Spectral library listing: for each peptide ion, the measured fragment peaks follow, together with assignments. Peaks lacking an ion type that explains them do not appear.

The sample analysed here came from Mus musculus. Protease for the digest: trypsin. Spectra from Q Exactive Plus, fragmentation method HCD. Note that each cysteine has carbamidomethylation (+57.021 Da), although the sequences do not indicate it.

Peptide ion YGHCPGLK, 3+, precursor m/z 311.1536
70.066 46 immonium P
74.060 40 y1^2
84.081 32 immonium K-NH3
86.097 100 immonium L/I
110.071 21 immonium H
129.102 33 y1-H2O
130.086 20 y1-NH3
133.043 6 immonium C(cam)
136.075 67 immonium Y
147.112 30 y1
317.217 5 y3
355.117 6 internal-GHC
384.694 10 y7^2
414.270 7 y4
574.300 7 y5
Confidence: 98%